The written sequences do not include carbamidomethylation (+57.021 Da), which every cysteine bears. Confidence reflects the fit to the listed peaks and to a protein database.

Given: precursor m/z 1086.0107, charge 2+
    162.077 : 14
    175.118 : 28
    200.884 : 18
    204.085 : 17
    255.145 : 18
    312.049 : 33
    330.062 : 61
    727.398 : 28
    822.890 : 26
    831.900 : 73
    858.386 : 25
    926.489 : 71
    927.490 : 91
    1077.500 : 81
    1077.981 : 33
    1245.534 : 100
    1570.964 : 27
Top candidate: NRLEESEASNDQAPVQMPR
Certainty: 0.60
Ions assigned: 175.118: y1; 727.398: y6; 926.489: y8; 858.386: b7; 1245.534: b11; 255.145: y2-17; 1077.500: parent-17^2+

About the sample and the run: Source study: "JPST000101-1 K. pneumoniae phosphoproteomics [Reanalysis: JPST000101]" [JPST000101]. The sample under study is from Klebsiella pneumoniae. Sample details: extract: phosphopeptide enrichment. Digestion of the proteins employed trypsin. Instrument used: TripleTOF 5600.